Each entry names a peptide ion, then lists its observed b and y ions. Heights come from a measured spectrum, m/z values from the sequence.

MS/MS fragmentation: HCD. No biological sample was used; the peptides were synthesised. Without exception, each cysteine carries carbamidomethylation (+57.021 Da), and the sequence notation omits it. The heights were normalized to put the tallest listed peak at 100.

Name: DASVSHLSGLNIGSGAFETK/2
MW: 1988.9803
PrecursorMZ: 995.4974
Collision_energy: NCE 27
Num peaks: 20
147.113 31 y1
248.160 57 y2
373.172 21 b4
524.271 29 y4
597.263 53 b6
710.347 64 b7
739.362 23 y7
765.899 46 y15^2
796.384 59 y8
797.379 90 b8
809.415 26 y16^2
902.465 22 y18^2
909.468 34 y9
967.484 57 b10
1023.511 40 y10
1081.527 38 b11
1193.616 42 y12
1194.611 81 b12
1280.648 100 y13
1393.732 37 y14

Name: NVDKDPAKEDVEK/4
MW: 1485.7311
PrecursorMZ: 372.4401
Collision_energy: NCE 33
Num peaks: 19
147.113 57 y1
188.116 3 y3^2
214.119 6 b2
276.155 33 y2
305.831 24 y8^3
374.198 17 y6^2
375.224 23 y3
409.716 27 y7^2
425.214 6 y11^3
458.237 100 y12^3
458.243 100 y8^2
490.251 22 y4
515.756 9 y9^2
572.267 5 b5
619.293 44 y5
747.388 29 y6
818.425 33 y7
915.478 10 y8
1030.505 3 y9

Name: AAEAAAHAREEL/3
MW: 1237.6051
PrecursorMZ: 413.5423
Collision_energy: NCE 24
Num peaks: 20
132.102 1 y1
143.081 31 b2
261.145 1 y2
272.124 8 b3
343.161 3 b4
377.696 9 y6^2
413.214 8 y7^2
448.733 13 y8^2
484.251 38 y9^2
489.741 1 b10^2
546.288 3 y4
548.773 100 y10^2
554.263 1 b11^2
584.291 58 y11^2
617.325 10 y5
622.294 1 b7
754.384 8 y6
825.421 4 y7
896.458 3 y8
967.496 1 y9

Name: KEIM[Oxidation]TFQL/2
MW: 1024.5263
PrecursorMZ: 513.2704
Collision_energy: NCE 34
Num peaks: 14
132.102 100 y1
258.145 10 b2
259.636 16 b4^2
260.160 25 y2
310.160 17 b5^2
371.229 27 b3
383.694 5 b6^2
407.229 4 y3
508.277 1 y4
518.264 30 b4
619.312 88 b5
655.312 1 y5
766.380 43 b6
894.439 16 b7

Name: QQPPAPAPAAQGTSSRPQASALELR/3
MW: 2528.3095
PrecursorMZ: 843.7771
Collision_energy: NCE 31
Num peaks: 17
175.119 22 y1
257.124 61 b2
288.203 56 y2
354.177 23 b3
492.777 3 y9^2
522.267 2 b5
530.330 3 y4
736.894 8 y14^2
773.392 2 b16^2
800.924 5 y15^2
836.442 6 y16^2
920.487 45 y18^2
956.006 7 y19^2
984.547 12 y9
1004.532 100 y20^2
1040.051 18 y21^2
1088.577 39 y22^2

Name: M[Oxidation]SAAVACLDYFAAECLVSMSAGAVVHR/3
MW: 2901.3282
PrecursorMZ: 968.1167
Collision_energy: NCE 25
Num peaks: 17
175.119 6 y1
235.075 21 b2
306.112 16 b3
377.149 25 b4
476.217 18 b5
796.442 5 y8
902.945 4 y17^2
927.483 5 y9
984.477 3 y18^2
1014.515 23 y10
1041.990 19 y19^2
1098.532 17 y20^2
1178.548 39 y21^2
1214.066 100 y22^2
1263.601 36 y23^2
1299.119 33 y24^2
1334.638 14 y25^2